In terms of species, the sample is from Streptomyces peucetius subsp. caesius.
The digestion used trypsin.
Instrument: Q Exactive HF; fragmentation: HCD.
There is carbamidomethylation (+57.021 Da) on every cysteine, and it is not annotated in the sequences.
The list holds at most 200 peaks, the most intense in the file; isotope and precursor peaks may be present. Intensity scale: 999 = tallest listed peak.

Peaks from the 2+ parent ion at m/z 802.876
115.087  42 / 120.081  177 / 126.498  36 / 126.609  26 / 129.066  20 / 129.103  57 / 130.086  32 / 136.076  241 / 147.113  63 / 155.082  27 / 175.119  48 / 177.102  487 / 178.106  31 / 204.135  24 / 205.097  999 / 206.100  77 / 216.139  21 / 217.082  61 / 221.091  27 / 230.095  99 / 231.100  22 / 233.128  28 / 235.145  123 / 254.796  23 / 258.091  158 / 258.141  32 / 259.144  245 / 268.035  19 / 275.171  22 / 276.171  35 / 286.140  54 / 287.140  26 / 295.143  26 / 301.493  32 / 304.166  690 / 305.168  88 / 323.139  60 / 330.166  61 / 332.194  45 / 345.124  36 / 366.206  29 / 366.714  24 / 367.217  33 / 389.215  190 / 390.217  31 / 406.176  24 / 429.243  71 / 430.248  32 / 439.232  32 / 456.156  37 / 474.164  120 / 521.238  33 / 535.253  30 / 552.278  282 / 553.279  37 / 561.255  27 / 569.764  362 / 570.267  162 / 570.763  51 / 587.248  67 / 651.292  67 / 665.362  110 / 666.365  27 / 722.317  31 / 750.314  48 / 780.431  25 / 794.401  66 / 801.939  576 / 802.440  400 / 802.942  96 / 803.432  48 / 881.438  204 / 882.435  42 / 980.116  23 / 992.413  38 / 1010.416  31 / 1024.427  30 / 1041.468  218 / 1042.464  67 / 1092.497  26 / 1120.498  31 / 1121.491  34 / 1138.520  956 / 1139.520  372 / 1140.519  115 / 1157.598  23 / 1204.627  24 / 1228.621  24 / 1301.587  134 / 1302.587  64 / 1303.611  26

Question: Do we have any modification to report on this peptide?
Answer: No, there is none to report.

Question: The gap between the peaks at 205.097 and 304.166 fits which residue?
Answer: Gap 99.069: valine (V), residue mass 99.068.

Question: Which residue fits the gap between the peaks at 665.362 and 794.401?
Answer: gap=129.039; residue=glutamate (E); residue mass=129.043

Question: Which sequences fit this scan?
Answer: {"GFVYPCSEIYGGQK": "firm"}

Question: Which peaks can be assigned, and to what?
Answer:
120.08: immonium F
129.10: y1-H2O
130.09: y1-NH3
136.08: immonium Y
147.11: y1
177.10: a2
178.11: a2 M+1
205.10: b2
206.10: b2 M+1
217.08: int(SE)
221.09: int(YG)
230.10: int(PC-CO)
231.10: int(PC-CO) M+1
258.09: int(PC)
275.17: y2
276.17: a3
304.17: b3
305.17: b3 M+1
330.17: int(SEI)
332.19: y3
345.12: int(PCS)
389.22: y4
390.22: y4 M+1
474.16: int(PCSE)
521.24: y9^2
535.25: y5-NH3
552.28: y5
553.28: y5 M+1
561.26: y10-NH3^2
569.76: y10^2
570.27: y10^2 M+1
587.25: int(PCSEI)
651.29: y11^2
665.36: y6
666.37: y6 M+1
750.31: int(PCSEIY)
794.40: y7
881.44: y8
882.44: y8 M+1
1041.47: y9
1042.46: y9 M+1
1121.49: y10-NH3
1138.52: y10
1139.52: y10 M+1
1140.52: y10 M+2
1301.59: y11
1302.59: y11 M+1

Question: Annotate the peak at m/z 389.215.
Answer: At m/z 389.215: y4, corresponding to the last 4 residues (GGQK), charge 1+.